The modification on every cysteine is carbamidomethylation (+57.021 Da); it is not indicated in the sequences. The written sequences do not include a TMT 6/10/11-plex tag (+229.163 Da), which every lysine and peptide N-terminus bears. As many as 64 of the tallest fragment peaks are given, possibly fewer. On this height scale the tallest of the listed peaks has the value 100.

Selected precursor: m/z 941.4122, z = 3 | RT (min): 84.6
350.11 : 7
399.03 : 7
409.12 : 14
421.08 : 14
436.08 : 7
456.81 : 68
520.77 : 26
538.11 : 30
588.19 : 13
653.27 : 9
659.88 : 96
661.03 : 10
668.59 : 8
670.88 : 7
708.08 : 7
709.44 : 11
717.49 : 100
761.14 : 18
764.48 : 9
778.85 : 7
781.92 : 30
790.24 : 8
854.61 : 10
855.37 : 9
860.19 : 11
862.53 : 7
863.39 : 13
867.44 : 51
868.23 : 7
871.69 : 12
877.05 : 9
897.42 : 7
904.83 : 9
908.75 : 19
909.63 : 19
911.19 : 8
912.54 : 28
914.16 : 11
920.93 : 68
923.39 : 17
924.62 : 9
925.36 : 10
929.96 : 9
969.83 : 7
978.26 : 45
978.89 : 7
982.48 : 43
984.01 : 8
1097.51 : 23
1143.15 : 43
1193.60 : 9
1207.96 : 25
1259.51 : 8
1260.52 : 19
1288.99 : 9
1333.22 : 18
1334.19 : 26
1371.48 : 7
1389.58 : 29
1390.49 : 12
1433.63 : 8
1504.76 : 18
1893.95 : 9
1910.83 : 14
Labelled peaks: 409.12 y3, 653.27 y5, 867.44 y7, 982.48 y8, 1097.51 y9, 1260.52 y10, 1389.58 y11, 1504.76 y12, 1910.83 y15, 912.54 b7, 456.81 b7²⁺, 520.77 b8²⁺, 659.88 b10²⁺, 1433.63 b11, 717.49 b11²⁺, 781.92 b12²⁺, 863.39 b13²⁺, 920.93 b14²⁺, 978.26 b15²⁺, 1143.15 b18²⁺, 1207.96 b19²⁺, 1288.99 b20²⁺, 1259.51 y21-H2O²⁺, 709.44 b5-NH3, 854.61 b13-H2O²⁺, 1390.49 y11+i
Best candidate: GRPGEADQYDDEYDDTLDEYAR (firm, 99%)
Modified residues: only the fixed ones | Formula: C116[13C]4H173N30[15N]O48 | Monoisotopic mass: 2821.2154 Da | Error: -0.2 ppm | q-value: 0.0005 | Protein: Activating signal cointegrator complex subunit 2 (PAPYR_3510, A0ABQ8UNR8) | Stretches of unproven order: G1-D7, Y9-D10, T16-L17, A21-R22

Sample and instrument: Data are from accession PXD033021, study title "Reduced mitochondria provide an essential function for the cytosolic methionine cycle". The sample comes from Paratrimastix pyriformis. The sample: material: cells; tmt channels: differential centrifugation subcellular fractions (LOPIT). The sample was digested using trypsin. MS2 spectra: CID, acquired on Orbitrap Fusion. Fragment masses are of low resolution, good to about 0.5 m/z.